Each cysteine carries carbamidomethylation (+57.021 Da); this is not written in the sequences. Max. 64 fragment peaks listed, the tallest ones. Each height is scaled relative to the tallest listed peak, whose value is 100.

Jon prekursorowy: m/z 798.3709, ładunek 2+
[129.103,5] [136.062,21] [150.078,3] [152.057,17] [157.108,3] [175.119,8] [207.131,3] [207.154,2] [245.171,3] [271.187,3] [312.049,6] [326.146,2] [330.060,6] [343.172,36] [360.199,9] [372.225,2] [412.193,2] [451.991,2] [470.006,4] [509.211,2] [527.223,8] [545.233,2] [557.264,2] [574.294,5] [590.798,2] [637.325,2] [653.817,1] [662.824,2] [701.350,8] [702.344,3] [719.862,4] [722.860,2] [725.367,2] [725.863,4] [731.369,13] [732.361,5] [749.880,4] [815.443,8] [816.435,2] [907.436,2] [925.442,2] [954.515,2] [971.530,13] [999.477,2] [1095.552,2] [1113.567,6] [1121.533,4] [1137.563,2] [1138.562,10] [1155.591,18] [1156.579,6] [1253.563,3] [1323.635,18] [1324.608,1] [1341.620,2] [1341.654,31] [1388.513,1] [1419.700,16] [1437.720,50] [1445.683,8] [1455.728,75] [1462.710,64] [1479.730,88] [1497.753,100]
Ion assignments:
y1-H2O	157.108
y1	175.119
b3-NH3	326.146
b3	343.172
b4-H3PO4	412.193
b5-H3PO4	527.223
y5-NH3	557.264
y5	574.294
y7	815.443
y8-NH3	954.515
y8	971.530
y10-H3PO4	1155.591
y10	1253.563
b12-H3PO4	1323.635
y12-H3PO4	1341.654
Candidates:
- RADS(+79.97)DRIQPSSQR (prob. 99%)
Calculated mass: 1594.7213 Da
Precursor mass error: +3.7 ppm
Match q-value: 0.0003
From protein: Pleckstrin homology domain-containing family O member 1 (Plekho1, Q9JIY0)

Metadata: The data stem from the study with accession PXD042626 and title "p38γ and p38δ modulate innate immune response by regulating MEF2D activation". Origin (species): Mus musculus. Digestion: trypsin. Spectra from Q Exactive HF.